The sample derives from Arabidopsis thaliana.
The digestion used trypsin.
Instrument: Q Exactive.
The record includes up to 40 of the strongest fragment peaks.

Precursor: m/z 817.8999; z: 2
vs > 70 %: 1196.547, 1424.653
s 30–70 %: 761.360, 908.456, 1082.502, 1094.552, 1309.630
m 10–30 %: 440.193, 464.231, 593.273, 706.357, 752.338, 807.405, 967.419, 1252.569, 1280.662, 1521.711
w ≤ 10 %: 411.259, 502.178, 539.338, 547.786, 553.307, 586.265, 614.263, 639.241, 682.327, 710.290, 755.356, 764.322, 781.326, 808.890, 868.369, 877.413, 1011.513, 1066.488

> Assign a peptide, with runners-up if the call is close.
LPDLNC(+71.04)TTIESAMR, probability 0.90

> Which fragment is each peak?
| m/z | ion |
|---|---|
| 464.231 | y4 |
| 553.307 | b5 |
| 593.273 | y5 |
| 614.263 | int. PDLNC(+71.04) |
| 706.357 | y6 |
| 761.360 | y13^2+ |
| 807.405 | y7 |
| 808.890 | precursor-18^2+ |
| 908.456 | y8 |
| 1082.502 | y9 |
| 1196.547 | y10 |
| 1309.630 | y11 |
| 1424.653 | y12 |
| 1521.711 | y13 |

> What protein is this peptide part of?
Large ribosomal subunit protein uL11c (RPL11, Q9MAP3), residues 182 to 195 (not unique: other genes encoding it, 2).

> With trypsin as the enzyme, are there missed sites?
No, none.

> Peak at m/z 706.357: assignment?
m/z 706.357 is y6: the last 6 residues (IESAMR), charge 1+.